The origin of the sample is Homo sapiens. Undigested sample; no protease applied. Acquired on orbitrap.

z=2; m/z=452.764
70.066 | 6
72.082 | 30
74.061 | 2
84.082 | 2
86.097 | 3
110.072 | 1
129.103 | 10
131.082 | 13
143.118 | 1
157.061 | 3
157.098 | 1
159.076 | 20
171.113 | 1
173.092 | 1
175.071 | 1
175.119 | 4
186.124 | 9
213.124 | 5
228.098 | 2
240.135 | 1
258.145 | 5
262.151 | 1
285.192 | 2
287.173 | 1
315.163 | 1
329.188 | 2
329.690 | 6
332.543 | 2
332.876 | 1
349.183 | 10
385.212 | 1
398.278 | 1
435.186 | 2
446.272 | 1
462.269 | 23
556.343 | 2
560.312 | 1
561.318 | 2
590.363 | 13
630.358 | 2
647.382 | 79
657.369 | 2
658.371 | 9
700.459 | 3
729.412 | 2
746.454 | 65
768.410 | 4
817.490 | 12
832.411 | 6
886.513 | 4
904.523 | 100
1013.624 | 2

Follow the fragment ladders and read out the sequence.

Precursor neutral mass is 903.513 Da (m/z 452.764, charge state 2+).

Here is the y series, read from the C-terminus and starting from water plus a proton (19.018):
y1 175.119: +156.101 = R
y2 262.151: +87.032 = S
y3 349.183: +87.032 = S
y4 462.269: +113.086 = L/I
y5 590.363: +128.094 = K
y6 647.382: +57.019 = G
y7 746.454: +99.072 = V
y8 817.490: +71.036 = A
Going from the last y ion to the whole peptide (MH+): 87.03 = S

b-ion series, N-terminus onward, starting at 1.007 (a proton):
b2 159.076: +158.069 = possibly A + S, or G + T
b3 258.145: +99.069 = V
b4 315.163: +57.018 = G
b6 556.343: +241.180 = possibly K + L/I
Whole peptide (MH+, less water) minus the last b ion: 330.17 = an open gap

Record: peptide SAVGKLSSR, matched; mass 903.514 Da, calculated. Telling L from I takes more than these masses.

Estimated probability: 0.99
Peak labels:
904.52  parent
647.38  y6
746.45  y7
72.08  V immonium
462.27  y4
159.08  b2
131.08  a2
590.36  y5
817.49  y8
349.18  y3
129.10  internal VG-CO
186.12  internal GK
258.15  b3
175.12  y1
157.06  internal SS-H2O
86.10  L/I immonium
84.08  K-NH3 immonium
630.36  y6-NH3
285.19  internal VGK
556.34  b6
143.12  internal AV-CO
315.16  b4
262.15  y2
175.07  internal SS
171.11  internal AV
398.28  internal VGKL
287.17  y5-NH3(2+)
157.10  internal VG
240.14  b3-H2O